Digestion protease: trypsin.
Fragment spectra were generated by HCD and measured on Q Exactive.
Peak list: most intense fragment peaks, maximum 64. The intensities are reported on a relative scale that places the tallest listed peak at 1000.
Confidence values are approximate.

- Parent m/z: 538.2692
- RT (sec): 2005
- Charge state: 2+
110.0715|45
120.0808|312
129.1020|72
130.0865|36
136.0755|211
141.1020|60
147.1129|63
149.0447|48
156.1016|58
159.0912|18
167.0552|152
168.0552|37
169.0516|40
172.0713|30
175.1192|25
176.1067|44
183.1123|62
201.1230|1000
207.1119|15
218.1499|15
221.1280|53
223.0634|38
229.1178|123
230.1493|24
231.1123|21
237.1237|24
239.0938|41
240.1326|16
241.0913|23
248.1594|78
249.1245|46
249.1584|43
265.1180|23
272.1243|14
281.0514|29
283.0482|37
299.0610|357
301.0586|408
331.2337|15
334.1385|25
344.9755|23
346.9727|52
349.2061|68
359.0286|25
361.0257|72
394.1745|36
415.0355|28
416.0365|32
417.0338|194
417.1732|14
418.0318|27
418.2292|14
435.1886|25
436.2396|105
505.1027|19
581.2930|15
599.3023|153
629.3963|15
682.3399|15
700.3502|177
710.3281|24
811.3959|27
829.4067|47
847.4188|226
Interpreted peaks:
* 147.1129 = y1
* 248.1594 = y2
* 349.2061 = y3
* 436.2396 = y4
* 599.3023 = y5
* 700.3502 = y6
* 847.4188 = y7
* 229.1178 = b2
* 129.1020 = y1-H2O
* 130.0865 = y1-NH3
* 230.1493 = y2-H2O
* 418.2292 = y4-H2O
* 581.2930 = y5-H2O
* 682.3399 = y6-H2O
* 829.4067 = y7-H2O
* 201.1230 = a2
* 221.1280 = int FT-CO
* 231.1123 = int FT-H2O
* 237.1237 = int TY-CO
* 249.1245 = int FT
* 265.1180 = int TY
* 120.0808 = immonium F
* 136.0755 = immonium Y
First choice: DIFTYSTTK
Confidence: 0.99
PTMs: none; Molecular formula: C49H74N10O17; Monoisotopic mass: 1074.5233 Da; Explained intensity: 56%; Bonds covered: 7 of 8